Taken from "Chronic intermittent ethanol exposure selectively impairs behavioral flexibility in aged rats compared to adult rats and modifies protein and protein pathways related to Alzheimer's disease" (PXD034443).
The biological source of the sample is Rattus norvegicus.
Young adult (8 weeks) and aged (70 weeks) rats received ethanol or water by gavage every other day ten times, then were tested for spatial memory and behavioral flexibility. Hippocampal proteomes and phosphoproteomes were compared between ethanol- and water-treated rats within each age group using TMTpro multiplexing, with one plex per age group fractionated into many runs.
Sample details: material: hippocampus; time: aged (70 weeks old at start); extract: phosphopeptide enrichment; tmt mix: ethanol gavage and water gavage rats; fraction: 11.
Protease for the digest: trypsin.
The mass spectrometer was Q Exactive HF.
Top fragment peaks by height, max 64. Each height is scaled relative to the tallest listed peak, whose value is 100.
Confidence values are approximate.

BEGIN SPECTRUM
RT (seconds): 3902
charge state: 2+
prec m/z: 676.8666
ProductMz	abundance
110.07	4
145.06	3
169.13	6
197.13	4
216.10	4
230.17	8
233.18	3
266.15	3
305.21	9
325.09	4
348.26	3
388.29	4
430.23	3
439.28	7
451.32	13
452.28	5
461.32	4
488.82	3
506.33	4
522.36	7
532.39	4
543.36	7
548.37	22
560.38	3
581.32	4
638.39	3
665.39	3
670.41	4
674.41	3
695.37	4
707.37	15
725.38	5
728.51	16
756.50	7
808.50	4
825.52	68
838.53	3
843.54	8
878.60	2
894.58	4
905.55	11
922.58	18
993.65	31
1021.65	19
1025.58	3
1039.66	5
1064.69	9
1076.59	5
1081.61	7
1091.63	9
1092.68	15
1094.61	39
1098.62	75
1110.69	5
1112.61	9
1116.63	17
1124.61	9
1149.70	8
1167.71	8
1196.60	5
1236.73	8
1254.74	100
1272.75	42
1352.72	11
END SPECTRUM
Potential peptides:
- [TMTpro]-RVPVSPVAGS[Phospho] [high]
- [TMTpro]-RVPVS[Phospho]PVAGS [very low]
The doubt is over which residue is modified.
PTMs: a TMTpro tag on the N-terminus and phosphorylation on S10 | Formula: C50[13C]7H99N14[15N]2O19P | Backbone bonds with an ion: 7 of 9 | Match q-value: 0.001 | Precursor neutral mass: 1351.719 Da | Order not fixed by the main ion series: P3-V4, P6-V7
Fragment matches (top candidate): y2-H3PO4 (145.06) | y3-H3PO4 (216.10) | tag ion (305.21) | b1 (461.32) | a2 (532.39) | b2-NH3 (543.36) | b2 (560.38) | y8-H3PO4 (695.37) | a4 (728.51) | b4 (756.50) | b5-H2O (825.52) | b5 (843.54) | b6-H2O (922.58) | b7-H2O (1021.65) | b7 (1039.66) | b8-H2O (1092.68) | b8 (1110.69) | b9-H2O (1149.70) | b9 (1167.71) | prec (1352.72)